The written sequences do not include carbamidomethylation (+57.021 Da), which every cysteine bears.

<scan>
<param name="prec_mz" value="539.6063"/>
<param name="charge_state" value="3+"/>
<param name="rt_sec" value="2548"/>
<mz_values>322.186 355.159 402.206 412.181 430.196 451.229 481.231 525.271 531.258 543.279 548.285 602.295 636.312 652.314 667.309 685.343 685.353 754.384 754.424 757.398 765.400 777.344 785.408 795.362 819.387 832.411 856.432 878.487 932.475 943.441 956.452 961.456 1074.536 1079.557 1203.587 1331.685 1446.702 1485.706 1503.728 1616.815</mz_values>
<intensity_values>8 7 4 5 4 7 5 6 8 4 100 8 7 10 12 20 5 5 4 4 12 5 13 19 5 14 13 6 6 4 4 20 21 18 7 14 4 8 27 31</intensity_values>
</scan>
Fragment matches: 322.186 y2; 451.229 y3; 548.285 y4; 685.343 y5; 832.411 y6; 961.456 y7; 481.231 y7(2+); 1074.536 y8; 1203.587 y9; 602.295 y9(2+); 1331.685 y10; 1446.702 y11; 1503.728 y12; 543.279 b5; 785.408 b7; 932.475 b8; 531.258 y4-17; 943.441 y7-18; 1485.706 y12-18; 525.271 b5-18; 1616.815 parent; 430.196 internal GDKE
Candidates, best first:
1) LGDKEIEFHPEFR	99%
PTMs: none | Calculated mass: 1615.7995 Da | Bond coverage: 11 of 12 | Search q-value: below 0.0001

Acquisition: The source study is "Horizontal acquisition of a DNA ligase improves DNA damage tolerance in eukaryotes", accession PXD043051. Taxonomy: Adineta vaga. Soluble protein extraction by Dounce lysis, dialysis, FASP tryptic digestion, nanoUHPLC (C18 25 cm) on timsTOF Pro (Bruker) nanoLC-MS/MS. The sample: material: whole animal soluble protein extract. Proteins were cut into peptides with trypsin. Mass spectrometer used: timsTOF Pro.